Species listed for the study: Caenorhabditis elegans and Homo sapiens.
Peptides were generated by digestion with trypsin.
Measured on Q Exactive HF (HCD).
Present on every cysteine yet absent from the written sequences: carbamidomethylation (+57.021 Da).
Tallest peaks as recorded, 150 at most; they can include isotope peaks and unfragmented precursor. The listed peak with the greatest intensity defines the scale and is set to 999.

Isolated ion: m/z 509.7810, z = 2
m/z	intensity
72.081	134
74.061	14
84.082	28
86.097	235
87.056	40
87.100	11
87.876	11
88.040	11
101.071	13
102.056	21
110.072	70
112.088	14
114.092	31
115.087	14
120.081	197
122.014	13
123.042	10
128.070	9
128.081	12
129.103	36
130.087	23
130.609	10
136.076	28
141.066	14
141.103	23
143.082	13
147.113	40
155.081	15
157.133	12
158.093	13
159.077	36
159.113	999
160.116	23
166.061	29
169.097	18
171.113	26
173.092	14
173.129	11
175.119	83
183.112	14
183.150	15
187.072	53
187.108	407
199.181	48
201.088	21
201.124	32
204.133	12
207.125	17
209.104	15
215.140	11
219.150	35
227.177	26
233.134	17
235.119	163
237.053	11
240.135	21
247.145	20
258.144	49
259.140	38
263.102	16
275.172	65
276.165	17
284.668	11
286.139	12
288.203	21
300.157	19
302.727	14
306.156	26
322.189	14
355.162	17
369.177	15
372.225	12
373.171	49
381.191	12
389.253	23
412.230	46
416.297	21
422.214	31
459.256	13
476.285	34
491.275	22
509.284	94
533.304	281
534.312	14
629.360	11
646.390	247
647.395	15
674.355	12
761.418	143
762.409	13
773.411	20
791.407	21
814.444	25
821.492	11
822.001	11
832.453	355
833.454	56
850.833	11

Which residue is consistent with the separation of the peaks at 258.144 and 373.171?
Spacing 115.027 -> aspartate (D), residue mass 115.027.

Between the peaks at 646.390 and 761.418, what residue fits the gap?
Observed difference: 115.028. Matching residue: aspartate (D). Residue mass: 115.027.

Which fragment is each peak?
72.08: imm(V) | 74.06: imm(T) | 86.10: imm(L/I) | 87.10: imm(L/I) M+1 | 88.04: imm(D) | 112.09: imm(R-NH3) | 158.09: y(1)-NH3 | 159.08: int. AD-CO | 159.11: a(2) | 160.12: a(2) M+1 | 169.10: b(2)-H2O | 171.11: int. VA | 173.13: int. SL-CO | 175.12: y(1) | 183.11: int. SL-H2O | 187.07: int. AD | 187.11: b(2) | 201.12: int. SL | 215.14: int. LT | 240.14: b(3)-H2O | 258.14: b(3) | 259.14: y(2)-NH3 | 276.17: y(2) | 286.14: int. VAD | 300.16: int. ADL | 355.16: b(4)-H2O | 372.23: y(3)-NH3 | 373.17: b(4) | 389.25: y(3) | 459.26: y(4)-NH3 | 476.29: y(4) | 533.30: y(5) | 534.31: y(5) M+1 | 629.36: y(6)-NH3 | 646.39: y(6) | 647.40: y(6) M+1 | 761.42: y(7) | 814.44: y(8)-H2O | 832.45: y(8) | 833.45: y(8) M+1

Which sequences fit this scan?
SVADLGSLTR, 99%

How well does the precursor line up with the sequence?
The calculated value is m/z 509.7800, and the resulting error is +1.9 ppm.

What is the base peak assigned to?
The signal at m/z 159.113 corresponds to a(2), namely the first 2 residues (SV), charge 1+, minus CO.

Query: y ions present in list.
y1, y2, y3, y4, y5, y6, y7 and y8.

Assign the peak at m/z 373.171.
It is b(4) at m/z 373.171: the first 4 residues (SVAD), charge 1+.